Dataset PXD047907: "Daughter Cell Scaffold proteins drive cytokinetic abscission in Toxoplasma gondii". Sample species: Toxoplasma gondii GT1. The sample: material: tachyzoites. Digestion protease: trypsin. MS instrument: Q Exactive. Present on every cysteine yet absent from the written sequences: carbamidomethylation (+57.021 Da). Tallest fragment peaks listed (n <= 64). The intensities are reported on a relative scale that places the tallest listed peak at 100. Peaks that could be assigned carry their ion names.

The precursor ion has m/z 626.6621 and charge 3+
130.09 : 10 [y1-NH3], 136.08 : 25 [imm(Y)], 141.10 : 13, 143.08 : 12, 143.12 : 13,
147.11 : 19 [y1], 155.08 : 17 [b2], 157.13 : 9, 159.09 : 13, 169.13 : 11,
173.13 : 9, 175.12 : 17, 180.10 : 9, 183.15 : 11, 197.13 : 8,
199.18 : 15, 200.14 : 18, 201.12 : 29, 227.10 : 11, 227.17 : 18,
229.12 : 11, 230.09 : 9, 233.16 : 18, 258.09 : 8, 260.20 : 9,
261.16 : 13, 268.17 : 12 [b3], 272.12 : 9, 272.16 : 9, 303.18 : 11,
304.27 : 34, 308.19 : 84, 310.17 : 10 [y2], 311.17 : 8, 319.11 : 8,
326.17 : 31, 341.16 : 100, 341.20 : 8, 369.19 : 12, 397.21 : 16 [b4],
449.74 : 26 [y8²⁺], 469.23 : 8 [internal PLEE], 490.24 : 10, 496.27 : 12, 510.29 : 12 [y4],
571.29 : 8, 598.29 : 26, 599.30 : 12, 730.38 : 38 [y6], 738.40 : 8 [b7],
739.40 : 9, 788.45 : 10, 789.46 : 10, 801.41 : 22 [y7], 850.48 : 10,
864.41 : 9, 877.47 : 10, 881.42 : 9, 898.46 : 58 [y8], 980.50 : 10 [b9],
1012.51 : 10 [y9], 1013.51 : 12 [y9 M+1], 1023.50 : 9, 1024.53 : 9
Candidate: GPLEEVLQNPAGYSLYK (prob. 98%)
Modified residues: none
Elemental formula: C86H132N20O27
Precursor mass error: +3.9 ppm
Explained intensity: 29%
Bonds covered: 11 of 16
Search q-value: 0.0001
Taxon: Toxoplasma gondii
Neutral mass: 1876.964 Da
Order not fixed by the main ion series: G1-P2, E5-L7, G12-Y13, S14-L15